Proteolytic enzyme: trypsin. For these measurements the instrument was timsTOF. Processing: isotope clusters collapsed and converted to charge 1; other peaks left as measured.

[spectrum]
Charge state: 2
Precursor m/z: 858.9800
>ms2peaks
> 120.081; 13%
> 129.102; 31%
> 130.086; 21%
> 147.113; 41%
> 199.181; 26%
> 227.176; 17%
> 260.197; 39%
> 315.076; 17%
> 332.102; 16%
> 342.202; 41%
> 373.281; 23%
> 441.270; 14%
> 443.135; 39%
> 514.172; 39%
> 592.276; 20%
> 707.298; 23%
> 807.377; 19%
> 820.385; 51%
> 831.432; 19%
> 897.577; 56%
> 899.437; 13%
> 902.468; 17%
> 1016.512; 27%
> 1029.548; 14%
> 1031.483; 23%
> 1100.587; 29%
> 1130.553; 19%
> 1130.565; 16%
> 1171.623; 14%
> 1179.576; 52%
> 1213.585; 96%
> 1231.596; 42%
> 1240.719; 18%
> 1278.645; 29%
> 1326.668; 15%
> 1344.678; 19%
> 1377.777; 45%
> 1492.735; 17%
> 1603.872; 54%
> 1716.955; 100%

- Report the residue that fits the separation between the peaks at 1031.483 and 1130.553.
  The match is valine (V): gap 99.070, residue mass 99.068.

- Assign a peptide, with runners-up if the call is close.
  IPEHDLDPNVTIILK (firm, 99%)

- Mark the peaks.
  129.102 y1-H2O | 130.086 y1-NH3 | 147.113 y1 | 199.181 internal-II-CO | 227.176 internal-II | 260.197 y2 | 373.281 y3 | 592.276 b5 | 707.298 internal-PEHDLD | 820.385 b7 | 897.577 y8 | 1031.483 b9 | 1130.553 b10 | 1213.585 b11-H2O | 1231.596 b11 | 1240.719 y11 | 1326.668 b12-H2O | 1344.678 b12 | 1377.777 y12 | 1603.872 y14 | 1716.955 precursor

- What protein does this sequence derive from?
  Ribosome-binding protein 1 (Rrbp1, Q99PL5), residues 83 to 97.